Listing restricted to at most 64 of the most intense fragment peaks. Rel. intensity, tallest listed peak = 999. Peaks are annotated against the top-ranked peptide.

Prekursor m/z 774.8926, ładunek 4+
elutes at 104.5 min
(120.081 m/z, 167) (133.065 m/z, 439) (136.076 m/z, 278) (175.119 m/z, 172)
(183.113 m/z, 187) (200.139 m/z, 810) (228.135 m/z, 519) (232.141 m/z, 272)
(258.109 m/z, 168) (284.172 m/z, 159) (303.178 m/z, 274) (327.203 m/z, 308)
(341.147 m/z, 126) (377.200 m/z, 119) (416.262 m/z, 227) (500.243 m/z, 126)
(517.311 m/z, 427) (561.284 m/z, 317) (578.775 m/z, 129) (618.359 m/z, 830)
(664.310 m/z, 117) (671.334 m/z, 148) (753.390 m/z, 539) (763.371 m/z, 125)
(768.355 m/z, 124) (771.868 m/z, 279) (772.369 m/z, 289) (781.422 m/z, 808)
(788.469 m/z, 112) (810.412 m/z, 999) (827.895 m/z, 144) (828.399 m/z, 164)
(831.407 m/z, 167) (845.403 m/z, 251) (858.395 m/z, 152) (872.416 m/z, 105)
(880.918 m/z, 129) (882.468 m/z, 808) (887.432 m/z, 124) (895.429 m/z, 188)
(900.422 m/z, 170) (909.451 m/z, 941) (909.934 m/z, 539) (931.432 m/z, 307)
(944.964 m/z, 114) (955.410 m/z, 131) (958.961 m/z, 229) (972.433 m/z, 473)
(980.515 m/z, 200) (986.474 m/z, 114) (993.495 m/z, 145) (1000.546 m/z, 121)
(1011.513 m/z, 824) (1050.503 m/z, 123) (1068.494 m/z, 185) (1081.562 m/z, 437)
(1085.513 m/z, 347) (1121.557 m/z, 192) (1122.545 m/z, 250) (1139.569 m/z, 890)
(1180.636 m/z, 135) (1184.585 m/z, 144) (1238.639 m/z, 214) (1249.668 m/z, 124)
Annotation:
810.412  y8
753.390  y7
1081.562  y11
931.432  b8
772.369  b14++ iso1
771.868  b14++
136.076  imm(Y)
845.403  b15++
958.961  b18++
980.515  y10
900.422  b17-H2O++
120.081  imm(F)
284.172  y2
1180.636  y12
578.775  b10++
880.918  b16++
500.243  y4
1050.503  b20-NH3++
377.200  y7++
872.416  b16-NH3++
Candidate peptides:
1. YPSFEGHLPQLGTDFAGVVTAVGPGVTDHK	90%
Modifications: none
Theoretical neutral mass: 3095.5352 Da
Explained intensity: 27%
Bonds covered: 12 of 29
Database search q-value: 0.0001
Protein: Phthioceranic/hydroxyphthioceranic acid synthase (pks2, P9WQE9)
Position in protein: 1477-1506
Order taken from the database: Y1-L8, P9-Q10, L11-D14, G17-V18, A21-V22, P24-V26, T27-D28, H29-K30
Probable second peptide in the scan: NIVTNEEGDLVQETYTTLAGR (3+, m/z 775.05): y1 175.119, b2 228.135, y2 232.141, y3 303.178, b3 327.203, y4 416.262, y5 517.311, y6 618.359, b6 671.334, y7 781.422, y8 882.468, b9 972.433, y9 1011.513, b10 1085.513, y10 1139.569, b11 1184.585, y11 1238.639

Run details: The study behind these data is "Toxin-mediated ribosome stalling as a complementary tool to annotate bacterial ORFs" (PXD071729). The origin of the sample is Mycobacterium tuberculosis H37Rv. The proteins underwent trypsin digestion. For these measurements the instrument was Orbitrap Eclipse.